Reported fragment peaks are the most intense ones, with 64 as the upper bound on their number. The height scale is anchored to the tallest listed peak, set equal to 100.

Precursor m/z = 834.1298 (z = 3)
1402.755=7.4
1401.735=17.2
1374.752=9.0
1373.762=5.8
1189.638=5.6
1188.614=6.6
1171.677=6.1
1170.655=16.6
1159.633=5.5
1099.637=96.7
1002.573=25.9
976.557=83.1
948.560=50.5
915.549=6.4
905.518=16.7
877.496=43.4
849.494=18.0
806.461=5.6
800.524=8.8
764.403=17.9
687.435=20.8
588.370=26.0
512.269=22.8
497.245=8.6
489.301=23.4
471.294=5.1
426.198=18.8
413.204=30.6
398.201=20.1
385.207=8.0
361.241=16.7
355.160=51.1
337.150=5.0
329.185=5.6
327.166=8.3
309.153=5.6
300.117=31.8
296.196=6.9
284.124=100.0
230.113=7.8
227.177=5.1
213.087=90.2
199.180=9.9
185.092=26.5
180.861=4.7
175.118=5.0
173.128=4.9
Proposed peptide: APDGRPGIIVPDAAAPSDLVVQTLK
Est. probability: 0.99
Lower-ranked matches: none
Modified residues: none
Elemental formula: C111H186N30O35
Calculated monoisotopic mass: 2499.3697 Da
Intensity explained: 88%
Neutral mass: 2499.368 Da
Residues the ladder does not order: A1-D3, G4-R5, P6-I8, P11-D12, T23-K25
Ions assigned: y3 361.241; y4 489.301; y5 588.370; y6 687.435; y7 800.524; y8 915.549; y9 1002.573; y10 1099.637; y11 1170.655; b3 284.124; b5 497.245; b8 764.403; b9 877.496; b10 976.557; b12 1188.614; b15 1401.735; y4-18 471.294; a9 849.494; a10 948.560; PS internal 185.092; II-28 internal 199.180; PD internal 213.087; II internal 227.177; QT internal 230.113; PSD internal 300.117; AAPS internal 327.166; PDAA internal 355.160; PSDL internal 413.204; PDAAA internal 426.198; PSDLV internal 512.269

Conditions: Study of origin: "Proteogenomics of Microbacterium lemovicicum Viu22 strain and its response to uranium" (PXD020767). The analysed material came from Microbacterium sp. LEw-1055. Sample conditions: strain: Viu22. The digest was prepared with trypsin. Spectrometer: Q Exactive HF.